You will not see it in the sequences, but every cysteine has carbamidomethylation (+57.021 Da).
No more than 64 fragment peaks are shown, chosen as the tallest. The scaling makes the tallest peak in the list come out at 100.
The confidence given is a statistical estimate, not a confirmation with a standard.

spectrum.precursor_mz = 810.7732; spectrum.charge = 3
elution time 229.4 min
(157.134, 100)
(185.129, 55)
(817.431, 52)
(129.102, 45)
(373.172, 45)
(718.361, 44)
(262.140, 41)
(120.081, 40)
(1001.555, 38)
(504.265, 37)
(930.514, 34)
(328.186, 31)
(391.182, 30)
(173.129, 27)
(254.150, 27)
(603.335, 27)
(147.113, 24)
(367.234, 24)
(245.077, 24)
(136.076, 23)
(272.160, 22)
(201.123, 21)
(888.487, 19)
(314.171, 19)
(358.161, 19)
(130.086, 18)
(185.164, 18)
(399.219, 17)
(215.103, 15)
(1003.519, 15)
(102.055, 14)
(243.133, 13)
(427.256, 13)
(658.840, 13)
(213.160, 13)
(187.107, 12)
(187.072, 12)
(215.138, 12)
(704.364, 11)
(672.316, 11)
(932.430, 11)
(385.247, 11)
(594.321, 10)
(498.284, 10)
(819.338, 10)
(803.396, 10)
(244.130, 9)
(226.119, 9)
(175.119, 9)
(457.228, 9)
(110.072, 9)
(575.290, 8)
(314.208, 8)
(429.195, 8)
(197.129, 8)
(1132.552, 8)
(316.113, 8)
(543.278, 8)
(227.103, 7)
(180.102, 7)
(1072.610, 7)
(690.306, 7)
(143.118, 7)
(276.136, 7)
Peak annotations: 147.113 -> y1, 262.140 -> y2, 391.182 -> y3, 504.265 -> y4, 603.335 -> y5, 718.361 -> y6, 817.431 -> y7, 930.514 -> y8, 185.129 -> b2, 272.160 -> b3, 385.247 -> b4, 888.487 -> b8, 1072.610 -> b10, 594.321 -> b11^2+, 658.840 -> b12^2+, 129.102 -> y1-18, 130.086 -> y1-17, 244.130 -> y2-18, 373.172 -> y3-18, 254.150 -> b3-18, 367.234 -> b4-18, 157.134 -> a2, 173.129 -> internal IS-28, 185.164 -> internal LV-28, 187.072 -> internal AD, 187.107 -> internal VD-28, 201.123 -> internal IS, 213.160 -> internal LV, 215.103 -> internal VD, 215.138 -> internal EL-28, 243.133 -> internal EL, 245.077 -> internal DE, 276.136 -> internal M[+15.9949]K, 314.171 -> internal ELA, 314.208 -> internal ISI, 316.113 -> internal ADE, 328.186 -> internal LVD, 358.161 -> internal DEL, 427.256 -> internal ELAL, 429.195 -> internal LADE, 457.228 -> internal DVIE, 102.055 -> imm(E)
Match: AISILM[+15.9949]KDLADELALVDVIEDK
Estimated confidence: very strong, 99%
Mods: oxidation on M6 | Molecular formula: C107H184N24O37S | Calculated mass: 2429.2975 Da | Share of listed intensity explained: 78% | Protein: L-lactate dehydrogenase A chain (LDHA, P00338) | Protein positions: 36-57 | Order taken from the database: A1-I2, L5-D8, L9-A10, L13-A14

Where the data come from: Material from Homo sapiens was analysed. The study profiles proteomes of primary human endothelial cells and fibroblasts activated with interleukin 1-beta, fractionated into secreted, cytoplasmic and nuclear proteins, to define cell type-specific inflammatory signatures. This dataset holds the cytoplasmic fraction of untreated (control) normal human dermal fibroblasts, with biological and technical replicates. Sample conditions: material: primary fibroblasts; treatment: untreated control; extract: cytoplasmic fraction; method: LC-MS/MS data-dependent, Q Exactive, label-free. Fragmentation was done with HCD.